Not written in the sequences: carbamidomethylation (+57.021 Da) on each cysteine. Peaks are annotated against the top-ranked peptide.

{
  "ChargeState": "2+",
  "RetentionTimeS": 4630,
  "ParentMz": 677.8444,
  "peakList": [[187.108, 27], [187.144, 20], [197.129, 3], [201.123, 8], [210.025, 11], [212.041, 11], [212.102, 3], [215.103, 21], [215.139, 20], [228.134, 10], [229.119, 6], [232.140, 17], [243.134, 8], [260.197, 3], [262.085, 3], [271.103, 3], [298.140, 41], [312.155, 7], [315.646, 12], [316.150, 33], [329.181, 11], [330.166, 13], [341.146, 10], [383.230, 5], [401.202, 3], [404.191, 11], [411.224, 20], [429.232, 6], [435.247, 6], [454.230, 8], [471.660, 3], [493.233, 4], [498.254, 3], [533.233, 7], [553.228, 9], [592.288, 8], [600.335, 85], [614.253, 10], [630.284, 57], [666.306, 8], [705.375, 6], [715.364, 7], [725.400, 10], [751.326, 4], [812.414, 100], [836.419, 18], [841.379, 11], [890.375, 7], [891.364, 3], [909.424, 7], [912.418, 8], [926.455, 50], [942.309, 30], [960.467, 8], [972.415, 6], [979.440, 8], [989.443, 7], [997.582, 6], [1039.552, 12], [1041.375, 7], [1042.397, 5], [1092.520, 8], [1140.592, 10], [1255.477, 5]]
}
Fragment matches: 260.197 [y2], 600.335 [y5], 715.364 [y6], 812.414 [y7], 926.455 [y8], 1039.552 [y9], 1140.592 [y10], 215.103 [b2], 316.150 [b3], 429.232 [b4], 909.424 [y8-17], 298.140 [b3-18], 411.224 [b4-18], 187.108 [a2], 187.144 [internal TL-28], 197.129 [internal TL-18], 201.123 [internal VT], 212.102 [internal NP], 215.139 [internal TL], 228.134 [internal LN], 243.134 [internal EI], 329.181 [internal TLN], 341.146 [internal PNE], 454.230 [internal PNEI], 553.228 [internal PDPNE], 666.306 [internal PDPNEI]
Best hit: N[Deamidated]VTLNPDPNEIK (99%)
Mods: deamidation on N1; Calculated monoisotopic mass: 1353.6776 Da; Cleavages seen: 7 of 11; Residues the ladder does not order: N1-V2, P8-E10, I11-K12

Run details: This sample is of Homo sapiens origin. The sample: run type: fraction series; material: cell lysate tryptic digest; method: 2D SCX-RP UHPLC-MS/MS, long gradients; fraction: SCX 10 mM salt step. Digest: trypsin. MS2 fragmentation method: HCD.